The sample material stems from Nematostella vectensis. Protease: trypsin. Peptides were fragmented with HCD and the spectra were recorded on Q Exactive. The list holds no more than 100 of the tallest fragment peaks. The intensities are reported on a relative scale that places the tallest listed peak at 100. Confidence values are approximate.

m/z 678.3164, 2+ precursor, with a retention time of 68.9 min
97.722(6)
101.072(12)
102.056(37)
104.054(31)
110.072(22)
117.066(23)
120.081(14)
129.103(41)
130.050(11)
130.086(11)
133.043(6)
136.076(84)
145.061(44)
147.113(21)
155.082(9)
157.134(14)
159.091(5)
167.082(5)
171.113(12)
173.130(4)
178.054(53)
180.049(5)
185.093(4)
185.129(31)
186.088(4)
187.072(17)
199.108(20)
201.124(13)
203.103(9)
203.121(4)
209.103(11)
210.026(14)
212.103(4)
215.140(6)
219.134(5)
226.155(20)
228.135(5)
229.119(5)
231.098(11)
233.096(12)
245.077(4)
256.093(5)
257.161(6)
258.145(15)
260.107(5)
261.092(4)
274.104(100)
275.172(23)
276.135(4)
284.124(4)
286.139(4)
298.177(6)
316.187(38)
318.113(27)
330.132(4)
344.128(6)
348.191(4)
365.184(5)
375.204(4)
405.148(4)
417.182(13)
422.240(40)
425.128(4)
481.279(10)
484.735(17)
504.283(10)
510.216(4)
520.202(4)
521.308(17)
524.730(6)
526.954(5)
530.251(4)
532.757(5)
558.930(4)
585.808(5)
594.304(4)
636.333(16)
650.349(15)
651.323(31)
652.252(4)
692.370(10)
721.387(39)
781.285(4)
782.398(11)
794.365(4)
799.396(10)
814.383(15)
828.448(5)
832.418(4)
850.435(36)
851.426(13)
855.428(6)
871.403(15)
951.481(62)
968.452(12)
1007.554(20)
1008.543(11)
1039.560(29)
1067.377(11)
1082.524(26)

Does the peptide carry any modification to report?
No.

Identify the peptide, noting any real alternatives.
SGEMTEAEVFQK
Confidence in the match: 99%

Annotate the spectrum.
ion	m/z
immonium Q	101.072
immonium E	102.056
immonium M	104.054
a(2)	117.066
immonium F	120.081
y(1)-H2O	129.103
y(1)-NH3	130.086
b(2)	145.061
y(1)	147.113
b(3)-H2O	256.093
y(2)-H2O	257.161
y(2)-NH3	258.145
b(3)	274.104
y(2)	275.172
int. GEM	318.113
int. EAE	330.132
int. VFQ	375.204
b(4)	405.148
y(3)	422.240
y(4)-NH3	504.283
y(4)	521.308
y(9)-H2O++	532.757
y(5)	650.349
y(6)	721.387
y(7)-H2O	832.418
y(7)	850.435
y(8)	951.481
y(9)	1082.524

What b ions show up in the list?
b2, b3 and b4.

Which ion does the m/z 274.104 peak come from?
Identity of m/z 274.104: b(3) - the first 3 residues (SGE), charge 1+.